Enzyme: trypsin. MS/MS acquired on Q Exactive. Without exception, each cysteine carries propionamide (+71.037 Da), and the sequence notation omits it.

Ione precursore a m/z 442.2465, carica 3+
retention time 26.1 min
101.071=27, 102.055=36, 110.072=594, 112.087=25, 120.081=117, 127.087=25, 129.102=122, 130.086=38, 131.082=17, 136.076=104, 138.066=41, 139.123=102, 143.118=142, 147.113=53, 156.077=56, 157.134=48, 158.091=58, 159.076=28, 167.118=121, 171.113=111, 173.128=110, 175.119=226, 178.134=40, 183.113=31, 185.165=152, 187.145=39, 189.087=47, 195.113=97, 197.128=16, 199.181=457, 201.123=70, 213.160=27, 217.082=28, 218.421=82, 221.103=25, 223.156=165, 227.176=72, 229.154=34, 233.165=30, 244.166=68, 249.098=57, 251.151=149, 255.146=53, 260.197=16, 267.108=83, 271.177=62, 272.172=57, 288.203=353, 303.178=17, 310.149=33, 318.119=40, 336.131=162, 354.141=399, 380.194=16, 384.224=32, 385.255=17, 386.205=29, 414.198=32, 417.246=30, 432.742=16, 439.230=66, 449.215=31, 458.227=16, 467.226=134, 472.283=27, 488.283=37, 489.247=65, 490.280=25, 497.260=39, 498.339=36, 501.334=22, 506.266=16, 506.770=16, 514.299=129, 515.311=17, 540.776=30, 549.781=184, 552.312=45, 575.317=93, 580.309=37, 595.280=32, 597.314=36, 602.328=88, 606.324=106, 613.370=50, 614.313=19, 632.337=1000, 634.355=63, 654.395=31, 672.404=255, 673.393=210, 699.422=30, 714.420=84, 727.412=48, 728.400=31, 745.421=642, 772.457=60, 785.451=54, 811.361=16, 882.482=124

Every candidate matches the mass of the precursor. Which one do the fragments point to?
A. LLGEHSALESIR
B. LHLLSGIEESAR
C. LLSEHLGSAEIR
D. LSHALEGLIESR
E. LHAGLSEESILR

C fits best.

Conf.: 0.99
Ions assigned:
mz,ion
175.119,y1
288.203,y2
417.246,y3
488.283,y4
575.317,y5
632.337,y6
745.421,y7
882.482,y8
506.266,y9^2
549.781,y10^2
606.324,y11^2
227.176,b2
580.309,b5
158.091,y1-NH3
271.177,y2-NH3
727.412,y7-H2O
728.400,y7-NH3
432.742,y8-H2O^2
497.260,y9-H2O^2
540.776,y10-H2O^2
597.314,y11-H2O^2
199.181,a2
552.312,a5
131.082,internal-SA-CO
143.118,internal-LG-CO
159.076,internal-SA
171.113,internal-LG
173.128,internal-LS-CO
183.113,internal-LS-H2O
189.087,internal-SE-CO
201.123,internal-LS
217.082,internal-SE
223.156,internal-HL-CO
249.098,internal-EH-H2O
251.151,internal-HL
267.108,internal-EH
336.131,internal-SEH-H2O
354.141,internal-SEH
380.194,internal-EHL
467.226,internal-LSEH
102.055,E immonium
110.072,H immonium
112.087,R-NH3 immonium
506.770,y9^2 M+1